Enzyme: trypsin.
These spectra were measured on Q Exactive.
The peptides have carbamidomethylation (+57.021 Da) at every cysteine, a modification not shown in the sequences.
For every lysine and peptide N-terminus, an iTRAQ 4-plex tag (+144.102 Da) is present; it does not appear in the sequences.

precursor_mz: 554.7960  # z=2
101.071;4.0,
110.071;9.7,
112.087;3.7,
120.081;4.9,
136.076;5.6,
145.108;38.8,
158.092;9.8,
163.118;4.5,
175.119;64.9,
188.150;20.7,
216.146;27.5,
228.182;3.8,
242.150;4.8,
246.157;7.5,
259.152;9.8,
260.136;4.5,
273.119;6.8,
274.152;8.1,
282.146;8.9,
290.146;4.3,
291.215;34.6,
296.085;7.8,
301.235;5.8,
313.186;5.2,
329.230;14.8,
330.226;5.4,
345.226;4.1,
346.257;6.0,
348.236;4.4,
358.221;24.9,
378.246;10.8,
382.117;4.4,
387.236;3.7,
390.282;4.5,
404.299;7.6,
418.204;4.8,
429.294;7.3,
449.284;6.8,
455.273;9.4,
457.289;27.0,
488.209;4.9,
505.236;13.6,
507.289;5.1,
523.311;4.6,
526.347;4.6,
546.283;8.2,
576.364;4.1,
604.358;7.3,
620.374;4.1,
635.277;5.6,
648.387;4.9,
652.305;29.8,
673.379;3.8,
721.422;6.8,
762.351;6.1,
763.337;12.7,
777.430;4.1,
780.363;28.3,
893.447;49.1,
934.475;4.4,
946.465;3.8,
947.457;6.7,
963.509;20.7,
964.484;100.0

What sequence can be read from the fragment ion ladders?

The precursor at m/z 554.7960, charge 2+, has a neutral mass of 1107.577 Da.

y series, C-terminal residue first, counted from water plus a proton (19.018):
y1 175.119: +156.101 = R
y2 290.146: +115.027 = D
y3 418.204: +128.058 = Q
y4 505.236: +87.032 = S
y5 652.305: +147.069 = F
y6 780.363: +128.058 = Q
y7 893.447: +113.084 = L/I
Going from the last y ion to the whole peptide (MH+): 215.14 = A with the terminal +144.10

Starting from a proton (1.007), the b series reads from the N-terminus:
b1 216.146: +215.139 = A with the terminal +144.10
b2 329.230: +113.084 = L/I
b3 457.289: +128.059 = Q
b4 604.358: +147.069 = F
b(n) 934.475: +330.117 = residues left unassigned
MH+ minus water minus the last b ion: 156.10 = R

The matching peptide is ALQFSQDR; 1107.579 Da is its calculated mass. The ladders do not distinguish L from I.

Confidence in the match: almost certain, 99%
Fragment matches: 175.119 y1+; 893.447 y7+; 145.108 whole tag; 652.305 y5+; 780.363 y6+; 216.146 b1+; 457.289 b3+; 188.150 a1+; 329.230 b2+; 505.236 y4+; 763.337 y6-NH3+; 158.092 y1-NH3+; 546.283 p-NH3++; 429.294 a3+; 604.358 b4+; 273.119 y2-NH3+; 762.351 y6-H2O+; 301.235 a2+; 635.277 y5-NH3+; 488.209 y4-NH3+; 120.081 imm(F); 242.150 int. LQ; 418.204 y3+; 934.475 b7+; 290.146 y2+; 576.364 a4+; 101.071 imm(Q); 673.379 b5-H2O+; 112.087 imm(R-NH3)